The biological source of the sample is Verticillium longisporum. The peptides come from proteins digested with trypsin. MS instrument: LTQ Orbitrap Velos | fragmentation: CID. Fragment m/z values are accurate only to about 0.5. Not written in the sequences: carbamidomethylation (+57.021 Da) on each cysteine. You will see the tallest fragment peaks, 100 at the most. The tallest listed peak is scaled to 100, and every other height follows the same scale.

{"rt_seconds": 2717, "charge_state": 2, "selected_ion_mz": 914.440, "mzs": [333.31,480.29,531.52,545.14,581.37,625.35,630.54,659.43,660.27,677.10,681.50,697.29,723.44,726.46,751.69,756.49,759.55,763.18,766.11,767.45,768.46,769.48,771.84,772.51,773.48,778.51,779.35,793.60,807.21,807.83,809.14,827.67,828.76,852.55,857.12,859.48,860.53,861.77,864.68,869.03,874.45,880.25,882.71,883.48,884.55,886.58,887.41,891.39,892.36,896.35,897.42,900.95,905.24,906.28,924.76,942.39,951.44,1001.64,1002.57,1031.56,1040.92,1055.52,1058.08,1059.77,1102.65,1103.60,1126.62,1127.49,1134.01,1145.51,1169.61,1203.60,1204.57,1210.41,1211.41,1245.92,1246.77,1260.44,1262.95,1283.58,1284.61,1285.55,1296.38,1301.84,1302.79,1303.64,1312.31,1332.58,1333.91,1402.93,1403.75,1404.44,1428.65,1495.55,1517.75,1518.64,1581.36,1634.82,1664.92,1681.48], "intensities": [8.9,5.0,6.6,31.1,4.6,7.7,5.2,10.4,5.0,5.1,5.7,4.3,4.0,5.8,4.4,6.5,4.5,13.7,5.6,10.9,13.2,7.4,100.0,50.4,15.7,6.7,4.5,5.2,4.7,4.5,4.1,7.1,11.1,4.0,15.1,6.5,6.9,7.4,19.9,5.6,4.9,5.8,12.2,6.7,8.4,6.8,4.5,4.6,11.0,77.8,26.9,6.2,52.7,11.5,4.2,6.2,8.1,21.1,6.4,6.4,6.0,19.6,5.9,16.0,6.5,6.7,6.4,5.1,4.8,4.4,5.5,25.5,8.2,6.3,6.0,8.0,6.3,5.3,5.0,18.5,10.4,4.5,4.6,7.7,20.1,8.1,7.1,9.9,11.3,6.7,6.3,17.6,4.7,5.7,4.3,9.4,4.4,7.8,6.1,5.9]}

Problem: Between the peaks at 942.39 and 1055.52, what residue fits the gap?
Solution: Delta = 113.13; match: leucine or isoleucine (L/I) (residue mass 113.08).

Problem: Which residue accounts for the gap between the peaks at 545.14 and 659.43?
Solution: Delta = 114.29; match: asparagine (N) (residue mass 114.04).

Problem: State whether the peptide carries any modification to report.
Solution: No modifications to list.

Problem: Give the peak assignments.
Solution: [(333.31, "y2 +WK"), (545.14, "y4 +PD"), (659.43, "y5 +N"), (886.58, "y7 +LN"), (1001.64, "y8 +D"), (1102.65, "y9 +T"), (1203.60, "y10 +T"), (1332.58, "y11 +E"), (723.44, "y12(2+) +L"), (771.84, "y13(2+) +P"), (828.76, "y14(2+) +I"), (625.35, "b6"), (726.46, "b7 +T"), (942.39, "b9 +TD"), (1055.52, "b10 +L"), (1169.61, "b11 +N"), (1283.58, "b12 +N"), (1428.65, "y12-17"), (905.24, "precursor-18(2+)"), (660.27, "y5+i"), (887.41, "y7+i"), (1002.57, "y8+i"), (1204.57, "y10+i"), (1284.61, "b12+i")]

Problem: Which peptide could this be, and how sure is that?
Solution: GDIPLETTDLNNPDWK
Probability correct: 0.99

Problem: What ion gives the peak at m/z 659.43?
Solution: Peak at m/z 659.43, assigned y5: the last 5 residues (NPDWK), charge 1+.